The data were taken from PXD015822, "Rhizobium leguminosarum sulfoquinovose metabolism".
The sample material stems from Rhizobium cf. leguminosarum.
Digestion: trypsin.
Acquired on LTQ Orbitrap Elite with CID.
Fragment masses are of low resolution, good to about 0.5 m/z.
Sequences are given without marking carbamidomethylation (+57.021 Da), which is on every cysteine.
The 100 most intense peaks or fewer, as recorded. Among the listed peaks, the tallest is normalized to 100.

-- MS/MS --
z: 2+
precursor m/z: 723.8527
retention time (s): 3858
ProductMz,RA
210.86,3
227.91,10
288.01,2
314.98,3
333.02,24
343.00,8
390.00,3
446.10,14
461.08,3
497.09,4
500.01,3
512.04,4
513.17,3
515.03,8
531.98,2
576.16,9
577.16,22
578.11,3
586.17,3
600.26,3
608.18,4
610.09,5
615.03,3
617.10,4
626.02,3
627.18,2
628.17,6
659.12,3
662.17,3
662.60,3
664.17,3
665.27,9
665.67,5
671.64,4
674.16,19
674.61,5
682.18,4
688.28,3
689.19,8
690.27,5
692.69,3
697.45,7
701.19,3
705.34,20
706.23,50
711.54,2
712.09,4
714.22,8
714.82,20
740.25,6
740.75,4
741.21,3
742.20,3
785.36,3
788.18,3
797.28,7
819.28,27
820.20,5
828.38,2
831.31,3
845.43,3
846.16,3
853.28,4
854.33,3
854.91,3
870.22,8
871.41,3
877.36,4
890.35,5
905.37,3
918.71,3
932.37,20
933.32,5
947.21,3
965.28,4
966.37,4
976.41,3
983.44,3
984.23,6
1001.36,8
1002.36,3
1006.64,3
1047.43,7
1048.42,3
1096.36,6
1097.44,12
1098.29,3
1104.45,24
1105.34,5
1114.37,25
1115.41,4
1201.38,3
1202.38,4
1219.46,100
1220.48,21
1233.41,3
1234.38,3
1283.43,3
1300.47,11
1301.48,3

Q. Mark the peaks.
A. 333.02 y2, 446.10 y3, 577.16 y4, 705.34 y5, 819.28 y6, 932.37 y7, 1047.43 y8, 1104.45 y9, 1219.46 y10, 674.16 y11++, 227.91 b2, 343.00 b3, 515.03 b5, 628.17 b6, 870.22 b8, 1001.36 b9, 1114.37 b10, 1300.47 b11, 1201.38 y10-H2O, 1202.38 y10-NH3, 665.27 y11-H2O++, 497.09 b5-H2O, 853.28 b8-NH3, 984.23 b9-NH3, 1096.36 b10-H2O, 1097.44 b10-NH3, 1283.43 b11-NH3, 714.82 precursor-H2O++, 578.11 y4 iso1, 820.20 y6 iso1, 854.33 b8-NH3 iso1, 871.41 b8 iso1, 933.32 y7 iso1, 1002.36 b9 iso1, 1048.42 y8 iso1, 1098.29 b10-NH3 iso1, 1105.34 y9 iso1, 1115.41 b10 iso1, 1220.48 y10 iso1, 1301.48 b11 iso1

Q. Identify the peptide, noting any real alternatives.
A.
1) VQDGDLNQMIWK (confidence 0.99)

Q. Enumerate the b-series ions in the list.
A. b2, b3, b5, b6, b8, b9, b10 and b11.